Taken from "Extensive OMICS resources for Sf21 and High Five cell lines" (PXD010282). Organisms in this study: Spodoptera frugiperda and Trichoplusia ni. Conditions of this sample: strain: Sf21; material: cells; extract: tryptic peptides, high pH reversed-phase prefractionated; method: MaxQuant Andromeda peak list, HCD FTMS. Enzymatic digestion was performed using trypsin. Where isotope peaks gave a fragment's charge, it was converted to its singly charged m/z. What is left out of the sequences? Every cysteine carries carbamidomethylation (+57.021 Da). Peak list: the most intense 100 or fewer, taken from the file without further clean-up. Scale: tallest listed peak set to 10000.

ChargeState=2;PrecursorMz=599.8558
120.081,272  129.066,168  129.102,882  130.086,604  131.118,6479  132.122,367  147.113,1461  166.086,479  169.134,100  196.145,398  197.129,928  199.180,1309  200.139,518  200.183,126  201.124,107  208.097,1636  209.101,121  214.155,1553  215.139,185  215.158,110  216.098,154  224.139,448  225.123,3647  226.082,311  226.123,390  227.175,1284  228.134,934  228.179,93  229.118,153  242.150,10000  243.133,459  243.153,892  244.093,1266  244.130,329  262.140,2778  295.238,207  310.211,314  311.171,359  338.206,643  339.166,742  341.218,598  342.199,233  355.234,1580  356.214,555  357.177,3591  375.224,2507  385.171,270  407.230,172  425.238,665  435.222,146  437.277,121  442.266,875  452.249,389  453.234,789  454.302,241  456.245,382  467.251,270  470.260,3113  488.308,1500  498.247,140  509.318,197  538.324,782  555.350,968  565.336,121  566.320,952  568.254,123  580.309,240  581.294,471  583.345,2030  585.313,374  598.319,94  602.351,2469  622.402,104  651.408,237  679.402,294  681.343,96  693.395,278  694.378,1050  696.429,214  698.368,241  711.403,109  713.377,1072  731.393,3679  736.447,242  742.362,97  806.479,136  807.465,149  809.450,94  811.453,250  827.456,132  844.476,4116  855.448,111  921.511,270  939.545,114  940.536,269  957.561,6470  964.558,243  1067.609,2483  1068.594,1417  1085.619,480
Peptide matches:
- IQILENILDK (favoured, 65%)
- IQLIENLLDK (outside chance, 30%)
The I/L forms fit the peaks equally well.
Fragment annotation (best match): 147.113: y1, 262.140: y2, 375.224: y3, 488.308: y4, 602.351: y5, 731.393: y6, 844.476: y7, 957.561: y8, 1085.619: y9, 242.150: b2, 355.234: b3, 711.403: b6, 129.102: y1-H2O, 130.086: y1-NH3, 244.130: y2-H2O, 713.377: y6-H2O, 827.456: y7-NH3, 939.545: y8-H2O, 940.536: y8-NH3, 1067.609: y9-H2O, 1068.594: y9-NH3, 224.139: b2-H2O, 225.123: b2-NH3, 338.206: b3-NH3, 693.395: b6-H2O, 694.378: b6-NH3, 806.479: b7-H2O, 807.465: b7-NH3, 214.155: a2, 199.180: int IL-CO, 200.139: int NI-CO, 201.124: int LD-CO, 215.139: int LE-CO, 216.098: int EN-CO, 226.082: int EN-H2O, 227.175: int IL, 228.134: int NI, 229.118: int LD, 243.133: int LE, 244.093: int EN, 339.166: int LEN-H2O, 341.218: int NIL, 357.177: int LEN, 456.245: int NILD, 470.260: int ILEN, 200.183: int IL-CO isotope, 215.158: a2 isotope, 228.179: int IL isotope, 243.153: b2 isotope